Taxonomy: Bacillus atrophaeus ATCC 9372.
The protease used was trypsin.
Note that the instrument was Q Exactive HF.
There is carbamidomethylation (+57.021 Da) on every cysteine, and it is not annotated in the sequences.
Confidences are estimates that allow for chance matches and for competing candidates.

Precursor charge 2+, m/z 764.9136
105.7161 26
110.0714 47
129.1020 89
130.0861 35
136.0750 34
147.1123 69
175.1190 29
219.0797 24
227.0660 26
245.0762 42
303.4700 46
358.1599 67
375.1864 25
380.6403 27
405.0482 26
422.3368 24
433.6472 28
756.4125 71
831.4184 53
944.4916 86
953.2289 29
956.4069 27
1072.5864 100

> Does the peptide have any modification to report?
None to report.

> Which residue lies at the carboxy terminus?
That is lysine (K).

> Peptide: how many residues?
Its length is 13 residues.

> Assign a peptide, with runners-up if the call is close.
- EDIVKLVNEENVK (near certain)

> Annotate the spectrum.
mz,ion
129.1020,y1-H2O
147.1123,y1
358.1599,b3
831.4184,y7
245.0762,b2
130.0861,y1-NH3
227.0660,b2-H2O